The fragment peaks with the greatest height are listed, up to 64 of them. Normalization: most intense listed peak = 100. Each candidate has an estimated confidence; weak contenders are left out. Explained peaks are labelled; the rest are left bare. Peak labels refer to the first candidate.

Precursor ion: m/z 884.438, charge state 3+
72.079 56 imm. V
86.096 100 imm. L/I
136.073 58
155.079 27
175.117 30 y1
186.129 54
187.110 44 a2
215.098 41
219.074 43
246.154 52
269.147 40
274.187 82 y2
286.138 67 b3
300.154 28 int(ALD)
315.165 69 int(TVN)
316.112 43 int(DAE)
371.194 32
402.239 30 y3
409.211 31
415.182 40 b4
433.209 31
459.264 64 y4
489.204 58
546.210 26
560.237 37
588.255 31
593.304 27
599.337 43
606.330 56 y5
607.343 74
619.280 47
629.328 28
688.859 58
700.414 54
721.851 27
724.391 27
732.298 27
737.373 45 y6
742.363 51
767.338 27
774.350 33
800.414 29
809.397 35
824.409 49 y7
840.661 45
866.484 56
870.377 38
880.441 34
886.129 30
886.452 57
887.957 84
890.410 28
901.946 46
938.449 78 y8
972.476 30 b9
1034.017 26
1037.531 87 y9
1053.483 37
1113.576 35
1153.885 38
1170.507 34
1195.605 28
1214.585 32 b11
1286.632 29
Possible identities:
1) VDAELMDVVLEALDTVNSMFGQVR, near certain
Modifications: none; Matched intensity: 36%; Cleavages seen: 13 of 23; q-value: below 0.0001; Taxon: Pseudomonas putida; Order not fixed by the main ion series: V1-A3, L5-V9, L10-E11, A12-T15

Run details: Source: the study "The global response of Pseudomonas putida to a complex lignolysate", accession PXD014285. Sample source (organism): Pseudomonas putida KT2440. Peptides were generated by digestion with trypsin. Spectrometer: 6550 iFunnel Q-TOF LC/MS.